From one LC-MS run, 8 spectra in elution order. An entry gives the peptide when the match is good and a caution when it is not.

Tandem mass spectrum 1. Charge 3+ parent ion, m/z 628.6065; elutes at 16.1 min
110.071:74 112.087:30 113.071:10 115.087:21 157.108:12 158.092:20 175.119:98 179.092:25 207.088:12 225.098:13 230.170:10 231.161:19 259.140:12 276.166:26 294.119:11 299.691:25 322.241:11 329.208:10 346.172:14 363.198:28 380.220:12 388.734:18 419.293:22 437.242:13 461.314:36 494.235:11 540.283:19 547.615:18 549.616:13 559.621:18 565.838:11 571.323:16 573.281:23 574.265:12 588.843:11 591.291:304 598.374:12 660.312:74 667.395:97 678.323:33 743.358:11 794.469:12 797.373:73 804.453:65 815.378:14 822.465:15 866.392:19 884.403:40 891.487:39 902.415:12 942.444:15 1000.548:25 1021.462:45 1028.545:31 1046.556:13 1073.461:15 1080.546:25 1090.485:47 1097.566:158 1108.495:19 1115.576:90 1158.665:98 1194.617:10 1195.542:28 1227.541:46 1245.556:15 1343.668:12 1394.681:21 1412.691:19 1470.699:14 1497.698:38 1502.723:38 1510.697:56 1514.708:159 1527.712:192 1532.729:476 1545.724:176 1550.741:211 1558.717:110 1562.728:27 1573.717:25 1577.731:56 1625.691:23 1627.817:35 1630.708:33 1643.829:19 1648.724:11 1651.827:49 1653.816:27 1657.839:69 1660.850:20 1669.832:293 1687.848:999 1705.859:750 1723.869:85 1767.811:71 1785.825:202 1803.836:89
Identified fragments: 110.071 -> immonium H, 112.087 -> immonium R-NH3, 157.108 -> y1-H2O, 158.092 -> y1-NH3, 175.119 -> y1, 231.161 -> b1^2+, 259.140 -> y2-NH3, 276.166 -> y2, 299.691 -> b2^2+, 346.172 -> y3-NH3, 363.198 -> y3, 461.314 -> b1, 494.235 -> y4, 573.281 -> y5-H2O, 574.265 -> y5-NH3, 591.291 -> y5, 598.374 -> b2, 660.312 -> y6-H3PO4, 667.395 -> b3-H3PO4, 797.373 -> y7-H3PO4, 804.453 -> b4-H3PO4, 884.403 -> y8-H3PO4, 891.487 -> b5-H3PO4, 1021.462 -> y9-H3PO4, 1028.545 -> b6-H3PO4, 1195.542 -> b7-H3PO4
Best candidate: [TMTpro]-RHS[Phospho]HSHS[Phospho]PMSTR
Confidence: 85%
Could also be: [TMTpro]-RHS[Phospho]HS[Phospho]HSPMSTR 10%
Positional isomers that this scan does not fully resolve.
Error: -0.4 ppm
Bonds covered: 7 of 11
Taxon: Rattus norvegicus
Precursor neutral mass: 1882.798 Da

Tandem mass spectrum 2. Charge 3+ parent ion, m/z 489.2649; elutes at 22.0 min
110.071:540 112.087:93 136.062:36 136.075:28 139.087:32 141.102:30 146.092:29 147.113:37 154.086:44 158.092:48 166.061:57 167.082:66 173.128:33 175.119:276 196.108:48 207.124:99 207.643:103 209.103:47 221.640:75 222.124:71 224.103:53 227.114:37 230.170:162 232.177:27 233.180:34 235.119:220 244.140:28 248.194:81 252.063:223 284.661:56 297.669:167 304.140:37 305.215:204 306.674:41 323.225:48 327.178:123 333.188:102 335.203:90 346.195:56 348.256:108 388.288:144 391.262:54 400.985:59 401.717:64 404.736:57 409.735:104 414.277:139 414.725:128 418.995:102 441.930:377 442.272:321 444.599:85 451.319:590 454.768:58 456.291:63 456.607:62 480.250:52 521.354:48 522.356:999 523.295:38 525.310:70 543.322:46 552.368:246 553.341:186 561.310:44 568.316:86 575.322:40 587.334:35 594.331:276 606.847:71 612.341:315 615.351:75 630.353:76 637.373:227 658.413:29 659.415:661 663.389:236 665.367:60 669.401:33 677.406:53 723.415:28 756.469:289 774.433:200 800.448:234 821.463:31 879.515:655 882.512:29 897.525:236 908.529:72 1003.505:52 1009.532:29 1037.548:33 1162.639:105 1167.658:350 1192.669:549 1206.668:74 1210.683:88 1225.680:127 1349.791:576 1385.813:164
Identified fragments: 110.071 -> immonium H, 221.640 -> b1^2+, 305.215 -> whole tag, 306.674 -> b3-H3PO4^2+, 414.277 -> a1, 442.272 -> b1, 451.319 -> y1, 456.607 -> prec-H3PO4^3+, 522.356 -> y2, 525.310 -> b2-H2O, 543.322 -> b2, 612.341 -> b3-H3PO4, 659.415 -> y3, 756.469 -> y4
Best candidate: [TMTpro]-HTS[Phospho]PHAK[TMTpro]
Confidence: 95%
Error: -0.5 ppm
Bonds covered: 6 of 6
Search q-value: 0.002
Precursor neutral mass: 1464.773 Da

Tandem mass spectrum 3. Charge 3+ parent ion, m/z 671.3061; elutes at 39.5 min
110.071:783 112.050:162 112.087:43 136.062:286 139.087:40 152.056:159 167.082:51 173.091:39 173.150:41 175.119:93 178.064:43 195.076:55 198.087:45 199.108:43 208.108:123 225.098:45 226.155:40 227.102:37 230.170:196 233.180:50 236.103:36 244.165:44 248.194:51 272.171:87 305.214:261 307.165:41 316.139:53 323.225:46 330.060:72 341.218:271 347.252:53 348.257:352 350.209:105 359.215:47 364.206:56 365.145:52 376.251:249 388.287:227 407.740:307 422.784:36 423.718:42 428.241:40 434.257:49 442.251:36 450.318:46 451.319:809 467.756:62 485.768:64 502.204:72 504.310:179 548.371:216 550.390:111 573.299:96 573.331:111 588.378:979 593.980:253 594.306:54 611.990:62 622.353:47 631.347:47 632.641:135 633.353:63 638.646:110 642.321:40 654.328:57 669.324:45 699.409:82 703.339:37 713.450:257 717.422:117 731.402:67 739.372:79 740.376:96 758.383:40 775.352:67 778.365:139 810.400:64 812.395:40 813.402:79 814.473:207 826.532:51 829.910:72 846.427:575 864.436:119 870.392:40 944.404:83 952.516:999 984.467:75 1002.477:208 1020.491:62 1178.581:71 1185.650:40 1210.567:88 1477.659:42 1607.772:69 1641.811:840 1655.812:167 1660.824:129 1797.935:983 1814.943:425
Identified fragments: 110.071 -> immonium H, 305.214 -> whole tag, 348.257 -> a1, 350.209 -> y3-H2O^2+, 359.215 -> y3^2+, 376.251 -> b1, 407.740 -> y4^2+, 442.251 -> y5-H3PO4^2+, 451.319 -> y1, 485.768 -> y6-H3PO4^2+, 504.310 -> b2, 573.331 -> b3-H3PO4, 588.378 -> y2, 638.646 -> prec-H3PO4^3+, 699.409 -> y3-H2O, 717.422 -> y3, 731.402 -> b5-H3PO4, 814.473 -> y4, 846.427 -> b6-H3PO4, 944.404 -> b6
Best candidate: [TMTpro]-AQS[Phospho]GTDSS[Phospho]PEHK[TMTpro]
Confidence: 50%
Could also be: [TMTpro]-AQSGT[Phospho]DSS[Phospho]PEHK[TMTpro] 45%
Positional isomers that this scan does not fully resolve.
Taxon: Rattus norvegicus
Precursor neutral mass: 2010.896 Da

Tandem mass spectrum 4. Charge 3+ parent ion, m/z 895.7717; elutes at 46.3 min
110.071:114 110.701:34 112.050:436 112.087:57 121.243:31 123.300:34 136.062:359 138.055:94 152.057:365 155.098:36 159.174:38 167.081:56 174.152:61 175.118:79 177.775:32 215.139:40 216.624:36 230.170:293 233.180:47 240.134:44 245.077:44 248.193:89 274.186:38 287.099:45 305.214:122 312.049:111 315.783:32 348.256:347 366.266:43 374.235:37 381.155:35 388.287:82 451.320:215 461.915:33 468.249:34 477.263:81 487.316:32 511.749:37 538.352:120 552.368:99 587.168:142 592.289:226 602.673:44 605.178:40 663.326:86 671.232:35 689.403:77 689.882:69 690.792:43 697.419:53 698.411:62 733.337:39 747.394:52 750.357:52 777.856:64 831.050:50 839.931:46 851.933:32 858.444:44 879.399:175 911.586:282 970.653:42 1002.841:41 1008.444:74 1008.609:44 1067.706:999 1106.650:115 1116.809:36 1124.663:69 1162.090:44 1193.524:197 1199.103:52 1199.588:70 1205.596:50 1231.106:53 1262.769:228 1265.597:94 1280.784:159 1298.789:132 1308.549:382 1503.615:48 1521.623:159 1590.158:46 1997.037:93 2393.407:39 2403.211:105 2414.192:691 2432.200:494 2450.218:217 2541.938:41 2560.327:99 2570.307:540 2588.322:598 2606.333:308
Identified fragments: 305.214 -> whole tag, 451.320 -> y1, 477.263 -> b2, 538.352 -> y2, 592.289 -> b3, 663.326 -> b4, 689.882 -> y7^2+, 750.357 -> b5, 879.399 -> b6, 970.653 -> y3, 1008.444 -> b7, 1067.706 -> y4, 1193.524 -> b9, 1280.784 -> y7-H3PO4
Best candidate: [TMTpro]-GDDASEEGQNGSS[Phospho]PK[TMTpro]SK[TMTpro]
Confidence: 70%
Could also be: [TMTpro]-GDDASEEGQNGS[Phospho]SPK[TMTpro]SK[TMTpro] 20%
Positional isomers that this scan does not fully resolve.
Taxon: Rattus norvegicus
Precursor neutral mass: 2684.293 Da

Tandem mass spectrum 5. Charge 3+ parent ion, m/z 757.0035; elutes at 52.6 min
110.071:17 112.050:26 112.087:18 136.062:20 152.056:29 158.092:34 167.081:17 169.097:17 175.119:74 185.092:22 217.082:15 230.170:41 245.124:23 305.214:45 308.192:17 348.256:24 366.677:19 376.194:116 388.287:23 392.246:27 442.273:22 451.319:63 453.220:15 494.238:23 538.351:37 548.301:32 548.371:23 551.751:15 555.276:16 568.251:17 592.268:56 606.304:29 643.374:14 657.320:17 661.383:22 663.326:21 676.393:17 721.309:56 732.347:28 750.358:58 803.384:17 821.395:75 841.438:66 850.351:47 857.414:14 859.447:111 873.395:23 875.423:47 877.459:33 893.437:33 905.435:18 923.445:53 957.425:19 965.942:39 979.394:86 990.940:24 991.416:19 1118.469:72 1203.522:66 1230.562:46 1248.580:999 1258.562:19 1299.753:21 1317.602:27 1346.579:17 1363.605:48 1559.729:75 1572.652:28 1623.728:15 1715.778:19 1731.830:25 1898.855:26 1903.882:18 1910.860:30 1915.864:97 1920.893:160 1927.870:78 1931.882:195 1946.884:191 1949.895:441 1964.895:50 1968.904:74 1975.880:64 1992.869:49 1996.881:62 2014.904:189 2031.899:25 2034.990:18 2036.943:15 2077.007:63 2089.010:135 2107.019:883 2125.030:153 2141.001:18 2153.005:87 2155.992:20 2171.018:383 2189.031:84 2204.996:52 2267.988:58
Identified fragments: 112.087 -> immonium R-NH3, 158.092 -> y1-NH3, 175.119 -> y1, 245.124 -> y2-NH3, 305.214 -> whole tag, 376.194 -> y4, 392.246 -> b1, 548.301 -> b3-H3PO4, 568.251 -> y10^2+, 592.268 -> y6, 661.383 -> b4-H3PO4, 721.309 -> y7, 850.351 -> y8, 923.445 -> b6-H3PO4, 957.425 -> b6-CH4SO, 979.394 -> y9, 1118.469 -> y10-NH3, 1230.562 -> y11-H2O, 1248.580 -> y11, 1346.579 -> y12-NH3, 1363.605 -> y12, 1559.729 -> y14-CH4SO, 1623.728 -> y14
Best candidate: [TMTpro]-SS[Phospho]SLM[Oxidation]DIREEESEGGSR
Confidence: 50%
Could also be: [TMTpro]-SSS[Phospho]LM[Oxidation]DIREEESEGGSR 45%
Positional isomers that this scan does not fully resolve.
Taxon: Rattus norvegicus
Precursor neutral mass: 2267.989 Da

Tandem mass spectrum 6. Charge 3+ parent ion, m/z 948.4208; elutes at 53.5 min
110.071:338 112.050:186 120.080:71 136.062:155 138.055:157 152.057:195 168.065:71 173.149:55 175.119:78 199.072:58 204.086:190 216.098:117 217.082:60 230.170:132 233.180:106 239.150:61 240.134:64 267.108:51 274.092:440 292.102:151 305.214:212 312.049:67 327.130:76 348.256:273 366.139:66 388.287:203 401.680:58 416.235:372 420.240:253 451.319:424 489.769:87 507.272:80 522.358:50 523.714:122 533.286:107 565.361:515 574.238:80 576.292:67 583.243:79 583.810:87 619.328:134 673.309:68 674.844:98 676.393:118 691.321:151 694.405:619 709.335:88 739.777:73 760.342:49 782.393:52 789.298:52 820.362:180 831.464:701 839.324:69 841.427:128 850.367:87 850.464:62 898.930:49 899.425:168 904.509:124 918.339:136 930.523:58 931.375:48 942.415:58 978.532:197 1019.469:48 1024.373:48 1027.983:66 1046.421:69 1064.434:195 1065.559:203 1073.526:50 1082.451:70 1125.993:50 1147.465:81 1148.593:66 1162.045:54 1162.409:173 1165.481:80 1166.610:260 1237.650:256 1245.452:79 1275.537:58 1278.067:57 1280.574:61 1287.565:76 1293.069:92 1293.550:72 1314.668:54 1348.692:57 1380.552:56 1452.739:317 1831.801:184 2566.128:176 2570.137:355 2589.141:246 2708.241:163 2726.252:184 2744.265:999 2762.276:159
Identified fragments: 110.071 -> immonium H, 120.080 -> immonium F, 199.072 -> internal-DT-H2O, 216.098 -> internal-QS, 217.082 -> internal-DT, 267.108 -> internal-HE, 305.214 -> whole tag, 416.235 -> y4^2+, 420.240 -> b1, 451.319 -> y1, 489.769 -> y5^2+, 507.272 -> b2, 533.286 -> y6^2+, 565.361 -> y2, 576.292 -> b3-H3PO4, 583.810 -> y7^2+, 619.328 -> y8^2+, 674.844 -> y9-NH3^2+, 676.393 -> y3-H2O, 691.321 -> b4-H3PO4, 694.405 -> y3, 782.393 -> y11-NH3^2+, 789.298 -> b4, 820.362 -> b5-H3PO4, 831.464 -> y4, 841.427 -> y12^2+, 918.339 -> b5, 942.415 -> prec-H2O^3+, 978.532 -> y5, 1019.469 -> y15-NH3^2+, 1027.983 -> y15^2+, 1064.434 -> b7-H3PO4, 1065.559 -> y6, 1148.593 -> y7-H2O, 1162.409 -> b7, 1165.481 -> b8-H3PO4, 1166.610 -> y7, 1237.650 -> y8, 1245.452 -> b8-H2O, 1293.550 -> b9-H3PO4, 1348.692 -> y9-NH3, 1452.739 -> y10
Best candidate: [TMTpro]-DSS[Phospho]DEEDTQSQATSFHENK[TMTpro]
Confidence: 95%
Error: -0.8 ppm
Bonds covered: 14 of 18
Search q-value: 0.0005
Taxon: Rattus norvegicus
Precursor neutral mass: 2842.241 Da

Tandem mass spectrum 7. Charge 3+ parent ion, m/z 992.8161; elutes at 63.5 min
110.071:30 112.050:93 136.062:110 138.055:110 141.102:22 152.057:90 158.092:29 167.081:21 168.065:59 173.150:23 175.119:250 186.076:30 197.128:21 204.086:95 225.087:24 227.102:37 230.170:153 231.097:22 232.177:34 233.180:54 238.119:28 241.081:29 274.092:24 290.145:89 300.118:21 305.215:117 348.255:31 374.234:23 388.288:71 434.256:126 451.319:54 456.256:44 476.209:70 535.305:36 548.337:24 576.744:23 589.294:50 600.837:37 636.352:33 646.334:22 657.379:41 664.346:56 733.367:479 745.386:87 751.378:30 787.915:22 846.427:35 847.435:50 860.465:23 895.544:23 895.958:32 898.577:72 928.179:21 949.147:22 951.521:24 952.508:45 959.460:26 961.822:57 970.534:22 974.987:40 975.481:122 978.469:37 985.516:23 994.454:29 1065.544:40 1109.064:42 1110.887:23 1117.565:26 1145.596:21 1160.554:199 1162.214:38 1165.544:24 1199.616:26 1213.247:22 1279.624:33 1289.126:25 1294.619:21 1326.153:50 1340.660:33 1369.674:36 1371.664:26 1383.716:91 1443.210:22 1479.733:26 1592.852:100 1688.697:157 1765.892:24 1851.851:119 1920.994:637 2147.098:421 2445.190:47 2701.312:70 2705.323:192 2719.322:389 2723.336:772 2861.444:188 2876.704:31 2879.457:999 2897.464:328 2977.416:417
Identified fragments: 158.092 -> y1-NH3, 175.119 -> y1, 290.145 -> y2, 305.215 -> whole tag, 434.256 -> b1, 476.209 -> y4, 535.305 -> b2, 589.294 -> y5, 636.352 -> a3, 646.334 -> b3-H2O, 664.346 -> b3, 733.367 -> b4-H3PO4, 745.386 -> y7, 846.427 -> y8, 959.460 -> b6-H3PO4, 975.481 -> y9, 1145.596 -> b16-H3PO4^2+, 1160.554 -> y11, 1279.624 -> b18^2+, 1592.852 -> y12, 2445.190 -> y20-H3PO4
Best candidate: [TMTpro]-ETES[Phospho]PEPTEK[TMTpro]GQETGVIGEDR
Confidence: 70%
Could also be: [TMTpro]-ETESPEPT[Phospho]EK[TMTpro]GQETGVIGEDR 25%
Positional isomers that this scan does not fully resolve.
Taxon: Rattus norvegicus
Precursor neutral mass: 2975.426 Da

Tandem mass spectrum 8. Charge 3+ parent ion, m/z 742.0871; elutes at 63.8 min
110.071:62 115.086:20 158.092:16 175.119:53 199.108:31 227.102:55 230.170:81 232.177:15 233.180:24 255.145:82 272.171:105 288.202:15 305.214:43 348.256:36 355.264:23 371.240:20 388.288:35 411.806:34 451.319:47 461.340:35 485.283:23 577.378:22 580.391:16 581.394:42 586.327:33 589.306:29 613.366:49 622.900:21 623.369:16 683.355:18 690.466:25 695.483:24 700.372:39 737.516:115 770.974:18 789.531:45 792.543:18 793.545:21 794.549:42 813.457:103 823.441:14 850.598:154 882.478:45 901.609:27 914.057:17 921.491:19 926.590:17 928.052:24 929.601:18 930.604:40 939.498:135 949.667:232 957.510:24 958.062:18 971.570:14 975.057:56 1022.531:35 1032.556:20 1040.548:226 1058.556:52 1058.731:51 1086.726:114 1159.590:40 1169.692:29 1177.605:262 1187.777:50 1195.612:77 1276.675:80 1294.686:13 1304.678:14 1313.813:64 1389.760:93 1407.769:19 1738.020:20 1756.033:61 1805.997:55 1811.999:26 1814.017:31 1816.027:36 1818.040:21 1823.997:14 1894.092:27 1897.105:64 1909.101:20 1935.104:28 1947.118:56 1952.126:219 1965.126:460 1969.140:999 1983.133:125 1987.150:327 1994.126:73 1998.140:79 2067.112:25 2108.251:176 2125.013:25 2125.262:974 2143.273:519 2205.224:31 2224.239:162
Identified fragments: 110.071 -> immonium H, 158.092 -> y1-NH3, 175.119 -> y1, 255.145 -> y2-NH3, 272.171 -> y2, 305.214 -> whole tag, 371.240 -> y3, 485.283 -> y4, 586.327 -> y5, 589.306 -> y11-H3PO4^2+, 622.900 -> b6^2+, 700.372 -> y6, 737.516 -> b1, 770.974 -> b9-H3PO4^2+, 813.457 -> y7, 850.598 -> b2, 882.478 -> y8-H3PO4, 928.052 -> b12-H3PO4^2+, 939.498 -> y9-H3PO4, 949.667 -> b3, 1040.548 -> y10-H3PO4, 1058.731 -> a4, 1086.726 -> b4, 1177.605 -> y11-H3PO4, 1187.777 -> b5, 1276.675 -> y12-H3PO4, 1313.813 -> b7-H3PO4, 1389.760 -> y13-H3PO4, 1756.033 -> b11-H3PO4, 2224.239 -> prec
Best candidate: [TMTpro]-K[TMTpro]LVHTGS[Phospho]LNTNVPR
Confidence: 99%
Error: +0.4 ppm
Bonds covered: 13 of 13
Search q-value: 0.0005
Taxon: Rattus norvegicus
Precursor neutral mass: 2223.239 Da

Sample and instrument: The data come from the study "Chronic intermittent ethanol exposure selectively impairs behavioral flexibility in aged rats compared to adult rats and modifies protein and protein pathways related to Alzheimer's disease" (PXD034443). Biological source: Rattus norvegicus. Sample conditions: material: hippocampus; time: aged (70 weeks old at start); extract: phosphopeptide enrichment; tmt mix: ethanol gavage and water gavage rats; fraction: 11. Cleavage enzyme: trypsin. The data come from Q Exactive HF.